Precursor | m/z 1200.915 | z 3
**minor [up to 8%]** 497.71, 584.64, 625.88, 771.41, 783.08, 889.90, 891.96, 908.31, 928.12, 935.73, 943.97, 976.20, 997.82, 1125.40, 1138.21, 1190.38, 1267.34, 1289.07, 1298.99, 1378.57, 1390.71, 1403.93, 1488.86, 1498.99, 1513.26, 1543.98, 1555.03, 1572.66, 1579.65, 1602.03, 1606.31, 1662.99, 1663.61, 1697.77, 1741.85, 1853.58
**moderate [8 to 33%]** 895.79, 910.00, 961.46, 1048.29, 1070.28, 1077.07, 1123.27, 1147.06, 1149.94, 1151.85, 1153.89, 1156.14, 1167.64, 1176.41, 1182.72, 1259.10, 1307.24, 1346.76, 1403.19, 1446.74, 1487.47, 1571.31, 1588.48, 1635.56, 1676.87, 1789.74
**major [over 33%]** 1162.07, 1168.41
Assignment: KFS[Phospho]APGQLC[Carbamidomethyl]VPMTSNLGGSTPISAASATSLGHFTK, confident, 99%
Mods: phosphorylation on S3 and carbamidomethylation on C9
Intensity explained: 35%
Bond coverage: 14 of 34
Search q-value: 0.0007
Protein: Serine/threonine-protein kinase WNK1 (Wnk1, P83741)
Residues: 2279-2313
Taxon: Mus musculus
Neutral mass: 3599.723 Da
Residues the ladder does not order: K1-F2, P5-Q7, C9-L16, G17-S19, A27-F33, T34-K35
Labelled peaks: {"b22++": 1162.07, "b10-H3PO4+": 1070.28, "y16+": 1588.48, "y27++": 1346.76, "y19+": 1789.74, "b22-NH3++ or b22-H2O++": 1153.89, "b27-H3PO4++": 1307.24, "y15+": 1487.47, "y10+": 1048.29, "y28++": 1403.19, "y19++": 895.79, "y9+": 961.46, "b33++": 1676.87, "y14+": 1390.71, "y28+++": 935.73, "y31++": 1543.98, "b32-H3PO4++": 1555.03, "y12+": 1190.38, "y33++": 1662.99, "y32++": 1579.65}

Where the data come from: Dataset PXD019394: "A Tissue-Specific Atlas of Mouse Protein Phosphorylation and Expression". Origin (species): Mus musculus. The sample: run type: fraction series; material: testis; extract: phosphopeptides, SCX-IMAC enrichment; fraction: 9. Proteolytic enzyme: trypsin. Data were collected with CID fragmentation on LTQ Orbitrap. MS2 resolution: low (0.5 m/z tolerance).